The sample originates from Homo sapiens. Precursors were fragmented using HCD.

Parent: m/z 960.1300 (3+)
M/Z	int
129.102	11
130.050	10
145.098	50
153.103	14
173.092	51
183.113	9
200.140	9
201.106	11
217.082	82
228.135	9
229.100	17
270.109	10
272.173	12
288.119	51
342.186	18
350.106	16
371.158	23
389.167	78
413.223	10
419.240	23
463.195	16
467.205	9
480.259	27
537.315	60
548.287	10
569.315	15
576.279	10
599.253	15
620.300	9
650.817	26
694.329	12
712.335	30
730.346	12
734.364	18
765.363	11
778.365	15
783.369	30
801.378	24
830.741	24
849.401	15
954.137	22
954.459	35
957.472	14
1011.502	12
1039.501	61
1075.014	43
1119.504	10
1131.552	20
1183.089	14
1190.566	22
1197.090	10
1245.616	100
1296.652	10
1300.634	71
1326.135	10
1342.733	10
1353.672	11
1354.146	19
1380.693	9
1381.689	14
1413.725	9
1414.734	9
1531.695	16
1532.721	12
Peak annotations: 272.17 -> y2, 419.24 -> y3, 548.29 -> y4, 734.36 -> y5, 480.26 -> y7(2+), 1300.63 -> y10, 650.82 -> y10(2+), 1413.73 -> y11, 1039.50 -> y17(2+), 1075.01 -> y18(2+), 1131.55 -> y19(2+), 1197.09 -> y20(2+), 1245.62 -> y21(2+), 173.09 -> b2, 288.12 -> b3, 389.17 -> b4, 730.35 -> b7, 801.38 -> b8, 957.47 -> b10, 270.11 -> b3-18, 371.16 -> b4-18, 599.25 -> b6-18, 712.34 -> b7-18, 783.37 -> b8-18, 145.10 -> a2, 954.46 -> precursor-17(3+), 201.11 -> internal PM-28, 217.08 -> internal DT, 228.14 -> internal AGV, 229.10 -> internal PM, 342.19 -> internal PML, 413.22 -> internal PMLA, 463.20 -> internal WEF, 569.32 -> internal PMLAGV, 1414.73 -> y11 iso1
Call: TADTPMLAGVSEYELPEDPKWEFPR
P(correct): 99%
Calculated mass: 2877.3531 Da; Precursor error: +5.2 ppm; Bond coverage: 15 of 24; Protein match: Fibroblast growth factor receptor 2 (FGFR2, P21802); Protein's organism: Homo sapiens